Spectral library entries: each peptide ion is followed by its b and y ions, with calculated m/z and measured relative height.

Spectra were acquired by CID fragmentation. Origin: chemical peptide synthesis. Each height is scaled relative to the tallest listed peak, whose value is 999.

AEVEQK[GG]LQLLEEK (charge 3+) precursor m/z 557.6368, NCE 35
201.087 220 = b2
259.645 20 = y4^2+
276.155 70 = y2
300.155 130 = b3
316.187 20 = y5^2+
380.216 50 = y6^2+
400.201 50 = b6^2+
405.198 170 = y3
429.198 180 = b4
436.758 120 = y7^2+
456.743 260 = b7^2+
518.282 340 = y4
520.772 340 = b8^2+
577.314 190 = b9^2+
621.856 170 = y9^2+
631.366 440 = y5
633.856 200 = b10^2+
686.378 390 = y10^2+
698.378 150 = b11^2+
735.912 999 = y11^2+
759.425 370 = y6
762.899 90 = b12^2+
799.394 70 = b6
800.433 100 = y12^2+
872.509 120 = y7
912.479 70 = b7
1040.537 10 = b8

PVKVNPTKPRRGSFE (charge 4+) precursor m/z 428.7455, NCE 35
148.060 20 = y1
197.128 40 = b2
269.671 10 = b5^2+
318.197 50 = b6^2+
325.223 20 = b3
359.865 40 = y9^3+
368.721 10 = b7^2+
376.196 10 = y6^2+
392.216 360 = y10^3+
463.253 30 = y12^3+
473.284 10 = b13^3+
488.770 120 = y8^2+
505.951 629 = y13^3+
522.307 100 = b14^3+
538.335 40 = b5
539.294 999 = y9^2+
587.820 340 = y10^2+
644.841 110 = y11^2+
694.376 240 = y12^2+
758.423 30 = y13^2+

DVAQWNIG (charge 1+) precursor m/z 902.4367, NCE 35
414.198 30 = b4
489.246 30 = y4
600.278 90 = b5
617.304 30 = y5
688.341 30 = y6
714.321 90 = b6
827.405 999 = b7

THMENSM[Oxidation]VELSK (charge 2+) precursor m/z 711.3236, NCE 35
234.145 62 = y2
239.114 296 = b2
347.229 86 = y3
370.154 197 = b3
476.271 86 = y4
499.197 86 = b4
538.213 12 = b9^2+
575.340 49 = y5
594.755 25 = b10^2+
613.240 49 = b5
638.271 62 = b11^2+
660.800 308 = y11^2+
700.272 25 = b6
722.375 25 = y6
809.407 74 = y7
847.307 49 = b7
923.450 197 = y8
946.376 111 = b8
1052.493 382 = y9
1075.418 148 = b9
1183.533 999 = y10
1188.502 136 = b10
1275.534 62 = b11

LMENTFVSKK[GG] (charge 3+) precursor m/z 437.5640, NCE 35
238.645 40 = y3^2+
245.132 190 = b2
261.156 80 = y1
288.179 220 = y4^2+
361.713 120 = y5^2+
374.174 40 = b3
389.251 60 = y2
469.259 50 = y7^2+
476.283 869 = y3
488.217 30 = b4
525.768 270 = b9^2+
533.780 559 = y8^2+
575.351 999 = y4
589.265 470 = b5
599.300 639 = y9^2+
722.420 70 = y5
736.333 260 = b6
823.467 20 = y6
835.402 10 = b7

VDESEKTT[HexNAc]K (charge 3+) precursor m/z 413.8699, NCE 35
147.113 20 = y1
215.103 110 = b2
226.124 40 = y2^2+
276.647 10 = y3^2+
340.695 20 = y4^2+
344.145 30 = b3
395.185 220 = b7^2+
405.216 470 = y5^2+
448.732 40 = y6^2+
513.253 729 = y7^2+
547.248 40 = b8^2+
552.288 10 = y3
560.220 30 = b5
570.767 999 = y8^2+
680.383 10 = y4
789.362 10 = b7

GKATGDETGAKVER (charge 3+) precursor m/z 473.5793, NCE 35
175.119 20 = y1
186.124 110 = b2
257.161 40 = b3
304.162 20 = y2
330.153 20 = b7^2+
358.208 20 = b4
380.719 230 = y7^2+
403.230 50 = y3
415.230 10 = b5
445.241 130 = y8^2+
502.754 30 = y9^2+
530.257 40 = b6
531.325 190 = y4
581.789 380 = y11^2+
602.362 20 = y5
617.307 999 = y12^2+
622.810 30 = b13^2+
659.383 80 = y6
760.431 30 = y7
889.474 20 = y8

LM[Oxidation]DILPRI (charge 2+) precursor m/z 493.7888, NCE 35
261.127 230 = b2
288.203 40 = y2
376.154 280 = b3
385.256 739 = y3
428.241 90 = b7^2+
437.247 210 = y7^2+
498.340 110 = y4
602.322 200 = b5
611.424 190 = y5
699.375 10 = b6
726.451 999 = y6
873.486 30 = y7

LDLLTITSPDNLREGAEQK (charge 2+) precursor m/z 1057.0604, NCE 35
342.202 50 = b3
404.214 20 = y3
455.286 20 = b4
532.273 30 = y5
556.334 60 = b5
580.289 10 = y10^2+
628.815 30 = y11^2+
661.315 40 = y6
669.418 50 = b6
672.331 30 = y12^2+
722.855 50 = y13^2+
726.906 80 = b13^2+
770.466 50 = b7
779.397 140 = y14^2+
817.416 140 = y7
829.921 220 = y15^2+
857.498 50 = b8
886.463 180 = y16^2+
919.978 10 = b17^2+
930.500 70 = y8
943.005 999 = y17^2+
954.551 20 = b9
984.008 60 = b18^2+
1000.518 80 = y18^2+
1044.543 380 = y9
1069.578 20 = b10
1159.570 70 = y10
1183.620 10 = b11
1256.623 889 = y11
1296.705 40 = b12
1343.655 579 = y12
1444.703 779 = y13
1452.806 60 = b13
1557.787 190 = y14
1581.848 70 = b14
1638.870 20 = b15
1658.834 150 = y15
1709.907 50 = b16
1838.949 170 = b17
1967.008 30 = b18

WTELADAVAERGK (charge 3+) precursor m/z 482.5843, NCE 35
180.621 20 = y3^2+
280.661 80 = y5^2+
288.134 120 = b2
330.195 70 = y6^2+
360.235 30 = y3
365.714 240 = y7^2+
417.177 20 = b3
423.227 80 = y8^2+
458.746 290 = y9^2+
489.278 60 = y4
515.288 310 = y10^2+
530.261 10 = b4
560.315 250 = y5
579.809 999 = y11^2+
601.298 20 = b5
621.809 40 = b11^2+
630.333 470 = y12^2+
650.320 470 = b12^2+
659.383 60 = y6
716.325 20 = b6
730.421 20 = y7
787.362 10 = b7

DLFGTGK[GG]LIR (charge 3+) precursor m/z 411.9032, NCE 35
175.119 10 = y1
201.147 210 = y3^2+
229.118 120 = b2
288.203 20 = y2
350.727 30 = y5^2+
376.187 20 = b3
401.287 50 = y3
429.761 90 = y7^2+
503.296 999 = y8^2+

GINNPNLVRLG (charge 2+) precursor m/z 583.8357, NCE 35
189.123 40 = y2
285.156 60 = b3
345.224 979 = y3
384.740 80 = y7^2+
399.199 180 = b4
441.761 30 = y8^2+
444.293 549 = y4
489.778 240 = b9^2+
496.251 50 = b5
498.783 380 = y9^2+
546.320 410 = b10^2+
555.325 30 = y10^2+
557.377 100 = y5
610.294 30 = b6
671.420 60 = y6
723.378 140 = b7
768.473 999 = y7
822.447 310 = b8
882.516 230 = y8
978.548 140 = b9
996.559 90 = y9

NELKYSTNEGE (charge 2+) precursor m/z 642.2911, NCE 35
205.082 110 = y2
244.093 380 = b2
334.124 100 = y3
357.177 619 = b3
368.187 10 = b6^2+
448.167 160 = y4
464.206 20 = y8^2+
475.733 20 = b8^2+
485.272 180 = b4
520.748 50 = y9^2+
540.254 300 = b9^2+
549.215 559 = y5
568.765 340 = b10^2+
585.270 150 = y10^2+
636.247 20 = y6
648.335 120 = b5
735.367 390 = b6
799.310 669 = y7
836.415 260 = b7
927.405 709 = y8
950.458 240 = b8
1040.490 999 = y9
1079.500 490 = b9
1136.522 160 = b10